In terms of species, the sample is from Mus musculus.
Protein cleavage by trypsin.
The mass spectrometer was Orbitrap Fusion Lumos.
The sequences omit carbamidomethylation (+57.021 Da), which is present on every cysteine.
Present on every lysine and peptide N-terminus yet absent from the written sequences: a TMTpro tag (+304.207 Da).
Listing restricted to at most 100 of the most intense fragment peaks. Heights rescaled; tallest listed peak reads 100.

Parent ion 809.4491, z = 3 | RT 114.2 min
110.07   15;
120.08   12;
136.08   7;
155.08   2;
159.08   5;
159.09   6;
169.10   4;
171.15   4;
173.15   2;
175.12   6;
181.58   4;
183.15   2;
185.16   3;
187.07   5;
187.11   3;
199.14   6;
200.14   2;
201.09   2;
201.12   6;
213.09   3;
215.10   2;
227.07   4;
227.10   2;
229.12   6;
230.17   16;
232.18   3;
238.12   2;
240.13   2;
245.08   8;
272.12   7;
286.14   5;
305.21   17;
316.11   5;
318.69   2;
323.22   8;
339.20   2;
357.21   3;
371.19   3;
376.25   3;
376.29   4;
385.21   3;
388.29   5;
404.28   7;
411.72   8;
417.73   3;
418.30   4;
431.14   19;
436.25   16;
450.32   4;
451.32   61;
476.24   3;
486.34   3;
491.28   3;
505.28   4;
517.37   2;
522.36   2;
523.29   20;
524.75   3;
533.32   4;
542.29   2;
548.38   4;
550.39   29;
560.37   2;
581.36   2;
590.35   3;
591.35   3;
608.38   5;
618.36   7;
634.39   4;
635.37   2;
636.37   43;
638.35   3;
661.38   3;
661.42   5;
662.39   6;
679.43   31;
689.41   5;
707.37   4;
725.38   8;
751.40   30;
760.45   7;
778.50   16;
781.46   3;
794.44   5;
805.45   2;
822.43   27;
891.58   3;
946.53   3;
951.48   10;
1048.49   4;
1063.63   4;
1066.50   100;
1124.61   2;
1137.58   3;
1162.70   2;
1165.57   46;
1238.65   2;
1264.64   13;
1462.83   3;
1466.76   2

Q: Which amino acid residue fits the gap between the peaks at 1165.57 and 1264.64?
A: Difference 99.07, in line with valine (V) (residue mass 99.07).

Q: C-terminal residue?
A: Lysine [K].

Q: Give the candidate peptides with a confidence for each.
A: MSIN[+0.9840]AEDVVVGDLVEVK - 99%

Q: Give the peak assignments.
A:
* 451.32 = y1
* 550.39 = y2
* 679.43 = y3
* 778.50 = y4
* 891.58 = y5
* 1063.63 = y7
* 1162.70 = y8
* 436.25 = b1
* 523.29 = b2
* 636.37 = b3
* 751.40 = b4
* 822.43 = b5
* 951.48 = b6
* 1066.50 = b7
* 1165.57 = b8
* 1264.64 = b9
* 661.42 = y3-H2O
* 794.44 = y12-NH3^2+
* 505.28 = b2-H2O
* 618.36 = b3-H2O
* 1048.49 = b7-H2O
* 608.38 = a3
* 1137.58 = a8
* 159.08 = int(N[+0.9840]A-CO)
* 171.15 = int(VV-CO)
* 187.07 = int(N[+0.9840]A)
* 187.11 = int(DV-CO)
* 199.14 = int(VV)
* 201.09 = int(AE)
* 201.12 = int(SI)
* 215.10 = int(DV)
* 227.07 = int(ED-H2O)
* 229.12 = int(IN[+0.9840])
* 245.08 = int(ED)
* 272.12 = int(VGD)
* 286.14 = int(GDL)
* 316.11 = int(N[+0.9840]AE)
* 371.19 = int(VVGD)
* 385.21 = int(VGDL)
* 431.14 = int(N[+0.9840]AED)
* 305.21 = intact tag

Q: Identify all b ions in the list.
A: b1, b2, b3, b4, b5, b6, b7, b8 and b9.

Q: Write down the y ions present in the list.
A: y1, y2, y3, y4, y5, y7 and y8.

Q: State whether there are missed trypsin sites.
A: There are none.